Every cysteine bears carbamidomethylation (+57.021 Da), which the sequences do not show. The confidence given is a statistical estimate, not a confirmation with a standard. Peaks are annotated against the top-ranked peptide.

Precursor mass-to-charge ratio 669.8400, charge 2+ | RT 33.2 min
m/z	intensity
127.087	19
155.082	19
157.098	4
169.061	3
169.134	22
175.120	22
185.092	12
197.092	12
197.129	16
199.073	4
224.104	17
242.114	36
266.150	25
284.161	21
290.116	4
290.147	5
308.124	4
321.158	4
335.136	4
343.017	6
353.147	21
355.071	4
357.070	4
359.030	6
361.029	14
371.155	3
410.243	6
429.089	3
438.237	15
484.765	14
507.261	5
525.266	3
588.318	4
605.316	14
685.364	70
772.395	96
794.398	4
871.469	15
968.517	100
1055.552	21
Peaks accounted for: internal GP-CO (127.09) | internal GP (155.08) | internal PS-CO (157.10) | b2-H2O (169.06) | internal PV-CO (169.13) | y1 (175.12) | internal PS (185.09) | internal PV (197.13) | internal GPS-H2O (224.10) | internal GPS (242.11) | internal SPV-H2O (266.15) | internal SPV (284.16) | y2 (290.15) | b4-H2O (353.15) | b4 (371.16) | y9++ (484.77) | y5 (588.32) | y12++ (605.32) | y6 (685.36) | y7 (772.40) | y8 (871.47) | y9 (968.52) | y10 (1055.55)
Assignment: Q[+0.9840]GPSPVSPNALDR
Match confidence: 0.98
Modifications: deamidation on Q1
Formula: C56H91N17O21
Monoisotopic mass: 1337.6575 Da
Mass error: +5.9 ppm
Explained intensity: 85%
Backbone bonds with an ion: 9 of 12
From protein: Disabled homolog 2-interacting protein (DAB2IP, Q5VWQ8)
Protein's organism: Homo sapiens

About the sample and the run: This sample is of Homo sapiens origin. Protease used: trypsin. Note that fragmentation was by HCD.